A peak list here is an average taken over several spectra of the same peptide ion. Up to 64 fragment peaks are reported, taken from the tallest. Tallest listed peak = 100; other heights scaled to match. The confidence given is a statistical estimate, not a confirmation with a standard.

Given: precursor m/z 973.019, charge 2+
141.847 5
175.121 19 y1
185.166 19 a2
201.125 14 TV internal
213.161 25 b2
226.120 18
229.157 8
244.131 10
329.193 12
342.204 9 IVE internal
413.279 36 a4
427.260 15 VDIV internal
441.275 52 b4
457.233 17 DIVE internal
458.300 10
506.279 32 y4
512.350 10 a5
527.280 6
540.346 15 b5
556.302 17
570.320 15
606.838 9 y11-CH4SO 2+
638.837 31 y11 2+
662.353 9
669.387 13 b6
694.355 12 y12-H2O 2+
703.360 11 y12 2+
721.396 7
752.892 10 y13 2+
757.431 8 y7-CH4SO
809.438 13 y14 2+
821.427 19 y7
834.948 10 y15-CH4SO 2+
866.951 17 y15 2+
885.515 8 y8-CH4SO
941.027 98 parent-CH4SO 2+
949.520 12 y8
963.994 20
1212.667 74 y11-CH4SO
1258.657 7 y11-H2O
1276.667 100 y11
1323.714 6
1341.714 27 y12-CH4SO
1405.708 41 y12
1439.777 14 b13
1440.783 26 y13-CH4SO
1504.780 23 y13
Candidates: {"LVDIVEPTEKTVDALM[+15.9949]R": "almost certain"}
PTMs: oxidation on M16; Formula: C84H145N21O29S; Calculated mass: 1944.0238 Da; Intensity explained: 86%; Taxon: Escherichia coli; Order not shown by the fragments: L1-V2, P7-E9, T11-D13, A14-M16

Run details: Species: Escherichia coli. The data were collected using HCD fragmentation.